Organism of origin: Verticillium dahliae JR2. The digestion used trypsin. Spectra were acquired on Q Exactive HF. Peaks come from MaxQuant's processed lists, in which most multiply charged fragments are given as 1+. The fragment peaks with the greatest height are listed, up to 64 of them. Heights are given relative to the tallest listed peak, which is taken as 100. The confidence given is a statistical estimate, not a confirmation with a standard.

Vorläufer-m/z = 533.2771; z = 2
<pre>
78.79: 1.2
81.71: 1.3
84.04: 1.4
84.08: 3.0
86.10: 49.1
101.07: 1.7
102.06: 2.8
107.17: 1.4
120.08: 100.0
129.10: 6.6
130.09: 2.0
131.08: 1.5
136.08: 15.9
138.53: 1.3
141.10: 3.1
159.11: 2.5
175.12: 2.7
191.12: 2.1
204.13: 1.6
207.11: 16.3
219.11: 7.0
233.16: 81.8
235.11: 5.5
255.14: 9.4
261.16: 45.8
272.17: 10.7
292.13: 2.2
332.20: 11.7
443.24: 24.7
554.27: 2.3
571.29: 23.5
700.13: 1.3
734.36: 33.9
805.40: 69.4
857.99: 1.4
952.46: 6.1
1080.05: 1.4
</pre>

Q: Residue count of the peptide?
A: A total of 9 residues.

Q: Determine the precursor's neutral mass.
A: Computed: 1064.540 Da. Method: (m/z − 1.00728) × 2.

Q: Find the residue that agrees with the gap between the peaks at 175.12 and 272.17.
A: The interval measures 97.05 and matches proline (P), residue mass 97.05.

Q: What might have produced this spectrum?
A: LFAYQGNPR (firm)

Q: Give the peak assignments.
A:
84.04 imm Q-NH3
86.10 imm L/I
101.07 imm Q
120.08 imm F
136.08 imm Y
175.12 y1
191.12 internal FA-CO
207.11 internal AY-CO
219.11 internal FA
233.16 a2
235.11 internal AY
255.14 y2-NH3
261.16 b2
272.17 y2
292.13 internal YQ
332.20 b3
443.24 y4
554.27 y5-NH3
571.29 y5
734.36 y6
805.40 y7
952.46 y8

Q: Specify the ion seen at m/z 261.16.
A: What appears at m/z 261.16 is b2, namely the first 2 residues (LF), charge 1+.